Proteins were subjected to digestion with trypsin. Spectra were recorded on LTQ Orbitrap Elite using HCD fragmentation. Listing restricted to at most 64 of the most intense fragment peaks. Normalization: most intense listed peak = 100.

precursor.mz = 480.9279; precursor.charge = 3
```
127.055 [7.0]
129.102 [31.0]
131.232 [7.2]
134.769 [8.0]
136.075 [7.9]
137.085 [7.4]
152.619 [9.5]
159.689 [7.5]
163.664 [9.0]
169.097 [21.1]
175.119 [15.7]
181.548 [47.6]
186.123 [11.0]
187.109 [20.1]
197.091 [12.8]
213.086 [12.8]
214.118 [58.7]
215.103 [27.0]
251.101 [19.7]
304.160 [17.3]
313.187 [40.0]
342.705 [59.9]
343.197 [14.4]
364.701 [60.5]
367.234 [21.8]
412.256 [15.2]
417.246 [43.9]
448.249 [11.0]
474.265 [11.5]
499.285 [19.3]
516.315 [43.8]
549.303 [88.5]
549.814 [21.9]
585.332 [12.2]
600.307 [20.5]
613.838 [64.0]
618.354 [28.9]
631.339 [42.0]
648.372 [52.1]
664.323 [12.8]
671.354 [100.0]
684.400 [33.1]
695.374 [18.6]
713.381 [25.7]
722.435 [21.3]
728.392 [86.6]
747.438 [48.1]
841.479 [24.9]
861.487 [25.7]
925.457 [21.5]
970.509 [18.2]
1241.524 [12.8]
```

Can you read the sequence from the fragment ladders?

For precursor m/z 480.9279 and charge 3+: neutral mass 1439.762 Da.

Beginning at water plus a proton (19.018), read the y ions from the C-terminus:
y1 175.119: +156.101 = R
y2 304.160: +129.041 = E
y3 417.246: +113.086 = L/I
y4 516.315: +99.069 = V
y5 631.339: +115.024 = D
y6 728.392: +97.053 = P
y7 841.479: +113.087 = L/I
y8 970.509: +129.030 = E
Last y -> MH+ (whole peptide): 470.26 = a stretch of undetermined residues

b series, reading in from the N-terminus, initial value a proton (1.007):
b2 215.103: +214.096 = a gap, perhaps D + V
b? 600.307: +385.204 = a stretch of undetermined residues
b? 713.381: +113.074 = L/I
b? 925.457: +212.076 = a gap, perhaps D + P

Between the cleavages of b 215.103 and y 970.509, by the precursor mass: 256.16 = a gap, perhaps K + Q

Sequence with mass gaps: [214.096 Da][256.16 Da]ELPDVLER. Leu and Ile weigh the same, so both are written L.

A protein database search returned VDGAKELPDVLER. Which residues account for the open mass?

214.096: VD, 214.095 by calculation
256.16: GAK, 256.154 by calculation
Total: 1439.762 Da calculated, 1439.762 Da from the precursor.

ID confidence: 99%
Matched peaks:
  671.354 y12^2
  728.392 y6
  613.838 y11^2
  364.701 y6^2
  417.246 y3
  516.315 y4
  631.339 y5
  215.103 b2
  713.381 b7
  841.479 y7
  549.814 y9^2
  925.457 b9
  600.307 b6
  187.109 a2
  499.285 y4-NH3
  695.374 b7-H2O
  970.509 y8
  304.160 y2
  175.119 y1
  197.091 b2-H2O
  213.086 internal PD
  585.332 y10^2